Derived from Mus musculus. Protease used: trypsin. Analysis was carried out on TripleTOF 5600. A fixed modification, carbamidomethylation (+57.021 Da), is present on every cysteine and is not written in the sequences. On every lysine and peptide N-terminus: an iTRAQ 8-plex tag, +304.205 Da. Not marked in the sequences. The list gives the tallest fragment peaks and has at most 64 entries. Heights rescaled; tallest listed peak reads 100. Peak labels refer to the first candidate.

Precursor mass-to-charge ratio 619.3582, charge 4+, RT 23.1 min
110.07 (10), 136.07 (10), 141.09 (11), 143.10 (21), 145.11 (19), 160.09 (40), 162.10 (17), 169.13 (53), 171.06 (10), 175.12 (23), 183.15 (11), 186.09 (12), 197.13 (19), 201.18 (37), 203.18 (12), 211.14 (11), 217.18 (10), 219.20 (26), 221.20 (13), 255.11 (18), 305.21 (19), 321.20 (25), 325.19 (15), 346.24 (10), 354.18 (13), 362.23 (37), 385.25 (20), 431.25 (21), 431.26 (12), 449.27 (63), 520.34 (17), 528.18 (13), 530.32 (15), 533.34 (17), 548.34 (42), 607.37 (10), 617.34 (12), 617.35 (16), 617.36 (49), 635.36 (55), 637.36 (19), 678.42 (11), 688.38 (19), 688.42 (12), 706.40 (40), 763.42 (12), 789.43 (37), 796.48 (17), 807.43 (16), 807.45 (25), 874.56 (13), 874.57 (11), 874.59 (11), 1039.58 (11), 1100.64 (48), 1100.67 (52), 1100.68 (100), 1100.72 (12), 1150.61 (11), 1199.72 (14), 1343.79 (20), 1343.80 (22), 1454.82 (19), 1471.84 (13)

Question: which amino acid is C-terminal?
Arginine, symbol R.

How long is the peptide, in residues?
It has 19 residues.

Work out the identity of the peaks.
175.12 y1 +R, 385.25 y3 +PI, 874.57 y5 +GK, 1100.67 y7 +PE, 1199.72 y8 +V, 1343.79 y10 +GS, 1471.84 y11 +Q, 362.23 b1 +G, 449.27 b2 +S, 548.34 b3 +V, 635.36 b4 +S, 706.40 b5 +A, 807.45 b6 +T, 1454.82 y11-NH3, 431.26 b2-H2O, 530.32 b3-H2O, 617.35 b4-H2O, 688.38 b5-H2O, 789.43 b6-H2O, 520.34 a3, 607.37 a4, 305.21 whole tag

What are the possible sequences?
GSVSATPVQGSVPEGKPIR (prob. 99%)

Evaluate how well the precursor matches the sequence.
Theory gives m/z 619.3601; the error is then -3.1 ppm.

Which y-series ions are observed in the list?
y1, y3, y5, y7, y8, y10 and y11.